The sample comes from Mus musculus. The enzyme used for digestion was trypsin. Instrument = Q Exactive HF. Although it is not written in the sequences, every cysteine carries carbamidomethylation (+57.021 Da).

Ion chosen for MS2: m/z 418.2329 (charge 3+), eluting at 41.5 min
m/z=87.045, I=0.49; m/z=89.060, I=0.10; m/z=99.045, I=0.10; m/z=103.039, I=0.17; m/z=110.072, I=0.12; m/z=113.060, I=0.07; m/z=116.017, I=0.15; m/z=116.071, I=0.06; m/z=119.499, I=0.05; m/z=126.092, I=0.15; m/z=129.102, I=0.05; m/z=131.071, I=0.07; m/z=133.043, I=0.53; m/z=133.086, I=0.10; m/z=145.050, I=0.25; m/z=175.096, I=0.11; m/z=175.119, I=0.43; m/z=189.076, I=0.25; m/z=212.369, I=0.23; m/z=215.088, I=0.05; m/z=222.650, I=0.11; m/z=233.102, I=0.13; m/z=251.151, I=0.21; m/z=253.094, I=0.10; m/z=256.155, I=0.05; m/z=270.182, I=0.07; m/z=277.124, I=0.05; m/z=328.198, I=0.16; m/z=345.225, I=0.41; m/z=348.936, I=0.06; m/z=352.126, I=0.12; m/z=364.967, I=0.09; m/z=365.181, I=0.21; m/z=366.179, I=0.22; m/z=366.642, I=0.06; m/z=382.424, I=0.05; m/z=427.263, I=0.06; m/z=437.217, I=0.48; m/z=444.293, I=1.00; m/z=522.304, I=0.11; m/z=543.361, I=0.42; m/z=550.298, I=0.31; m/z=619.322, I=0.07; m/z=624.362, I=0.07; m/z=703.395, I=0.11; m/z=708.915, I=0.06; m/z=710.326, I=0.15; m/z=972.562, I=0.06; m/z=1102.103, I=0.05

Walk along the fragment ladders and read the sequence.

Precursor record: m/z 418.2329 | charge 3+ | neutral mass 1251.677 Da.

y series from the C-terminal end, starting value H2O + H+ (19.018):
y1 175.119: +156.101 = R
y 345.225: +170.106 = a gap (could be A + V, or G + L/I, in either order)
y 444.293: +99.068 = V
y 543.361: +99.068 = V
y 703.395: +160.034 = C(+57.02)
Step from the last y ion to MH+: 549.29 = a gap of unknown composition

The b-ion series, read from the N-terminus, with a start of 1.007 (one proton):
b2 251.151: +250.144 = a gap (could be H + L/I, in either order)
b3 366.179: +115.028 = D
b4 437.217: +71.038 = A
b5 550.298: +113.081 = L/I
b6 710.326: +160.028 = C(+57.02)

What the steps support is (250.144 Da)DALCVV(170.106 Da)R; they leave the rest open. I and L are not distinguished.

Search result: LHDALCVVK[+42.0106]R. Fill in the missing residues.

250.144 = LH (calculated 250.143)
170.106 = K[+42.0106] (calculated 170.106)
Whole peptide: calculated 1251.676 Da, measured 1251.677.

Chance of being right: 99%
Identified fragments:
- 444.293: y3
- 133.043: imm(C(cam))
- 437.217: b4
- 175.119: y1
- 543.361: y4
- 345.225: y2
- 550.298: b5
- 366.179: b3
- 251.151: b2
- 328.198: y2-NH3
- 126.092: imm(K(ac)-NH3)
- 710.326: b6
- 110.072: imm(H)
- 703.395: y5
- 522.304: a5
- 222.650: y3²⁺
- 253.094: internal HD
- 270.182: internal VK[+42.0106]
- 427.263: y3-NH3